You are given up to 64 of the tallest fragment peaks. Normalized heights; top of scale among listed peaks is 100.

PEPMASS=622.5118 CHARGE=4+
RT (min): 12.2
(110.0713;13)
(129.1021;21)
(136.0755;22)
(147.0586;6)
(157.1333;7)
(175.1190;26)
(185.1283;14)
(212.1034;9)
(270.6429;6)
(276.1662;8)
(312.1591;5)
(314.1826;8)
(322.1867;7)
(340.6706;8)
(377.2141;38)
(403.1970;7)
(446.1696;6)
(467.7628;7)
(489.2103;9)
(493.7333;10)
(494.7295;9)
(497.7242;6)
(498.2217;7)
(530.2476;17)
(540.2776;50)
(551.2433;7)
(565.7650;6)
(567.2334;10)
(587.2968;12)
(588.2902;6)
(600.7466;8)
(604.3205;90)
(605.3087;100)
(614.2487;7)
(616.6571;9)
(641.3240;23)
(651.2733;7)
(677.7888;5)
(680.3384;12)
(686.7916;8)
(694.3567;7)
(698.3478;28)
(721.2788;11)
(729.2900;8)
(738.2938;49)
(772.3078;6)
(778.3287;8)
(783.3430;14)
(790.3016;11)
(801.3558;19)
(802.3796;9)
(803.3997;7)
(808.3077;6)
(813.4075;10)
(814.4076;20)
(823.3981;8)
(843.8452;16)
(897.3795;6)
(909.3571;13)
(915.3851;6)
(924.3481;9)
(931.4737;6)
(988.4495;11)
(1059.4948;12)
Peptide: KCQNCGSSTPGHTACPNCGTYTTR (firm, 99%)
Modified residues: none
Molecular formula: C97H155N33O36S4
Monoisotopic mass: 2486.0195 Da
Precursor error: -0.6 ppm
Bond coverage: 14 of 23
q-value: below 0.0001
Species: Akkermansia muciniphila
Order not fixed by the main ion series: K1-S7, P10-H12, P16-N17
Ions assigned:
| m/z | ion |
|---|---|
| 110.0713 | H immonium |
| 136.0755 | Y immonium |
| 175.1190 | y1 |
| 212.1034 | internal PN |
| 270.6429 | y4(2+) |
| 276.1662 | y2 |
| 312.1591 | y5-H2O(2+) |
| 340.6706 | y6-H2O(2+) |
| 377.2141 | y3 |
| 497.7242 | y9-H2O(2+) |
| 498.2217 | y9-NH3(2+) |
| 540.2776 | y4 |
| 567.2334 | internal PGHTAC |
| 600.7466 | b12(2+) |
| 641.3240 | y5 |
| 651.2733 | b13(2+) |
| 677.7888 | b14-H2O(2+) |
| 680.3384 | y6-H2O |
| 686.7916 | b14(2+) |
| 698.3478 | y6 |
| 721.2788 | b7 |
| 729.2900 | b15-H2O(2+) |
| 738.2938 | b15(2+) |
| 783.3430 | y7-H2O |
| 790.3016 | b8-H2O |
| 801.3558 | y7 |
| 808.3077 | b8 |
| 843.8452 | b17(2+) |
| 897.3795 | y8-H2O |
| 909.3571 | b9 |

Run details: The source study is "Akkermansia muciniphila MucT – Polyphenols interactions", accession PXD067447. Sampled organism(s): Akkermansia muciniphila ATCC BAA-835. Experimental condition: strain: MucT (ATCC BAA-835); material: cells; medium: basal medium; treatment: vehicle control; time: 12 h. The proteins were cleaved with trypsin. Instrument: Orbitrap Exploris 480, HCD.